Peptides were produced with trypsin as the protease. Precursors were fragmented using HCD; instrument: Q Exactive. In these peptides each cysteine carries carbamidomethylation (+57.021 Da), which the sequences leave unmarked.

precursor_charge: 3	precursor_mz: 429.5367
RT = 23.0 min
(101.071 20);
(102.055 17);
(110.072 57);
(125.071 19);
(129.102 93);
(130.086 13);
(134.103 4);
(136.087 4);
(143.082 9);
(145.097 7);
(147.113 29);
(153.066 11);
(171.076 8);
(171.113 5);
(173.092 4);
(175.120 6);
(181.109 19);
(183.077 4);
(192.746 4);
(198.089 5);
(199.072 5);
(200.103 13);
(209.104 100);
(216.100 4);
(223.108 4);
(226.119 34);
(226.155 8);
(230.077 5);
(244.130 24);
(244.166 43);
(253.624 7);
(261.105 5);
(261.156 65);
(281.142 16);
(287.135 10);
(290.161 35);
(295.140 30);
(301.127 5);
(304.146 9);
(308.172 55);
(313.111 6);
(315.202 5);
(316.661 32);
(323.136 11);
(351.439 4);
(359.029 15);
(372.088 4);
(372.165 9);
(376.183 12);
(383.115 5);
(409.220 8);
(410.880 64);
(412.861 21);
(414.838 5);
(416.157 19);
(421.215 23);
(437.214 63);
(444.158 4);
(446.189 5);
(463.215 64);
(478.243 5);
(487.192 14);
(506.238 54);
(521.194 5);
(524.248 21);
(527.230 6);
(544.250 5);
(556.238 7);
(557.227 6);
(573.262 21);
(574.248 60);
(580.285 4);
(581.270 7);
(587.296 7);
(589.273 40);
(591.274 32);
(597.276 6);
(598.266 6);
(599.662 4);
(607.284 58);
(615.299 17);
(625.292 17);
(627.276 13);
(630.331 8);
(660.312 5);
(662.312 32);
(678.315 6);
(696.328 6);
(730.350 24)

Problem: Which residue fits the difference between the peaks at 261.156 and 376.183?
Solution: The match is aspartate (D): gap 115.027, residue mass 115.027.

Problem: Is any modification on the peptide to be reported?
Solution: The answer is no.

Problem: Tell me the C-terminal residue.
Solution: Lysine (K)

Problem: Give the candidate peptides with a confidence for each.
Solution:
- HAVESTAQSDNK, probability 99%

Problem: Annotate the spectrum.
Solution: imm(Q) (101.071); imm(E) (102.055); imm(H) (110.072); y1-H2O (129.102); y1-NH3 (130.086); int TA-CO (145.097); y1 (147.113); int AV (171.113); int TA (173.092); a2 (181.109); int QS-H2O (198.089); int AQ (200.103); b2 (209.104); int QS (216.100); y4-H2O++ (223.108); int DN (230.077); y2-NH3 (244.130); b5-H2O++ (253.624); y2 (261.156); y5-H2O++ (287.135); b3-H2O (290.161); b6-H2O++ (304.146); b3 (308.172); y3 (376.183); a4 (409.220); b4 (437.214); y4-NH3 (446.189); y4 (463.215); b5-H2O (506.238); b5 (524.248); y5-H2O (573.262); y5-NH3 (574.248); y5 (591.274); b6-H2O (607.284); b6 (625.292); y6 (662.312); b7-H2O (678.315); b7 (696.328)

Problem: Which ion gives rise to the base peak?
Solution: The signal at m/z 209.104 corresponds to b2, namely the first 2 residues (HA), charge 1+.